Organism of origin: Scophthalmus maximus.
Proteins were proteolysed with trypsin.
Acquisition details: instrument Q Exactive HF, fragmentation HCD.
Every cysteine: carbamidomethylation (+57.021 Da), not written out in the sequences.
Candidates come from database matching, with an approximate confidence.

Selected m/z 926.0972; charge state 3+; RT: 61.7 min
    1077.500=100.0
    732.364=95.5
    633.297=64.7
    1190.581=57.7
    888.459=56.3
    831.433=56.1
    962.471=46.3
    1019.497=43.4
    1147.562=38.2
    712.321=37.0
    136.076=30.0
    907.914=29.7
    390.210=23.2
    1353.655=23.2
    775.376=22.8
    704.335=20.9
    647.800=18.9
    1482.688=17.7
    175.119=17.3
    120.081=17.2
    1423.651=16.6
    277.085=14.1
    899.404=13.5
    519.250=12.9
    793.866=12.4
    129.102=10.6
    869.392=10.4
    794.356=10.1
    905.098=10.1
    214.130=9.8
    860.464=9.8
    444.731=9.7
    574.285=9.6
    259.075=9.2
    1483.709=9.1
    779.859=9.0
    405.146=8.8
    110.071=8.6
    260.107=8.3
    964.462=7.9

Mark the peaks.
y1 at 175.119, y3 at 390.210, y4 at 519.250, y5 at 633.297, y6 at 732.364, y7 at 831.433, y8 at 962.471, y9 at 1077.500, y10 at 1190.581, y11 at 1353.655, y12 at 1482.688, b2 at 214.130, b6 at 704.335, b7 at 775.376, b8 at 888.459, b8²⁺ at 444.731, b9 at 1019.497, b10 at 1147.562, b10²⁺ at 574.285, b11²⁺ at 647.800, b12 at 1423.651, b12²⁺ at 712.321, b15²⁺ at 907.914, b15-NH3²⁺ at 899.404, a8 at 860.464, int. M(ox)E-H2O at 259.075, int. MQ at 260.107, int. M(ox)E at 277.085, int. QM(ox)E at 405.146, Y immonium at 136.076

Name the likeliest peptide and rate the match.
  GRPTYEALMQM(ox)EYLDMVVNESQR [near certain, 99%]